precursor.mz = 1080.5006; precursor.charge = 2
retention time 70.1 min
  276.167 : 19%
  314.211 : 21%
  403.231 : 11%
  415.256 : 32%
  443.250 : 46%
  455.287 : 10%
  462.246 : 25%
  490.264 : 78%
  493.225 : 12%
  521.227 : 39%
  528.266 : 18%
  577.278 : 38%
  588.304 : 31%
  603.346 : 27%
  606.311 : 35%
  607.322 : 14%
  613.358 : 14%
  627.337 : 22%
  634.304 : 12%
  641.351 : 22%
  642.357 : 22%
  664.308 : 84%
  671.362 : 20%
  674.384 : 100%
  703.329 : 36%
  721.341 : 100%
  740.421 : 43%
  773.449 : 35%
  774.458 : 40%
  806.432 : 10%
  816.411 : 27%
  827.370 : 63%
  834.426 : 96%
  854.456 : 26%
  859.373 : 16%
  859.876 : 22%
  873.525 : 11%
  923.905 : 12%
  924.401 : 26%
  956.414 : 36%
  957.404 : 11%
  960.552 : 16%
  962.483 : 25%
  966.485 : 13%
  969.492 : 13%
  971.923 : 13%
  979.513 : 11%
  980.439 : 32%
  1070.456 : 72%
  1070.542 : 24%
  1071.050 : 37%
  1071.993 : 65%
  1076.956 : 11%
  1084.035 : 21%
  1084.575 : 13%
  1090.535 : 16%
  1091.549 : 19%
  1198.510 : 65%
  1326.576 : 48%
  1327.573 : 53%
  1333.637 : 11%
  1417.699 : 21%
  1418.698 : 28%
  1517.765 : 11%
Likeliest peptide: SLIEYDIQQNEYSDWTR (confidence 0.99)
Elemental formula: C95H138N24O34; Precursor error: +2.7 ppm; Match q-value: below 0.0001; Neutral mass: 2158.987 Da
Fragment matches: 276.167 (y2) | 314.211 (b3) | 415.256 (a4) | 443.250 (b4) | 462.246 (y3) | 521.227 (int. IEYD) | 577.278 (y4) | 588.304 (b5-H2O) | 606.311 (b5) | 664.308 (y5) | 703.329 (b6-H2O) | 721.341 (b6) | 806.432 (a7) | 816.411 (b7-H2O) | 827.370 (y6) | 834.426 (b7) | 859.373 (y13++) | 859.876 (y13++ isotope) | 923.905 (y14++) | 924.401 (y14++ isotope) | 956.414 (y7) | 962.483 (b8) | 971.923 (y15-NH3++) | 980.439 (y15++) | 1070.456 (y8) | 1071.993 (precursor-NH3++) | 1090.535 (b9) | 1198.510 (y9) | 1326.576 (y10) | 1327.573 (y10 isotope) | 1333.637 (b11)
Looks chimeric with: LIIDDAVNDDNSVVALSQQK (2+, m/z 1079.06): 403.231 (y3) | 455.287 (b4) | 490.264 (y4) | 603.346 (y5) | 641.351 (b6) | 674.384 (y6) | 740.421 (b7) | 773.449 (y7) | 969.492 (b9) | 1417.699 (y13)

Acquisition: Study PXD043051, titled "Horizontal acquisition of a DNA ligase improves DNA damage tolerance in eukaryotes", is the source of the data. The sample under study is from Adineta vaga. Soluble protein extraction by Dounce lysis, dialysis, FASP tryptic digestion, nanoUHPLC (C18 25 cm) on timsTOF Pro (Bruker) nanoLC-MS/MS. Experimental condition: material: whole animal soluble protein extract. For digestion, trypsin was used. Data were collected on timsTOF Pro.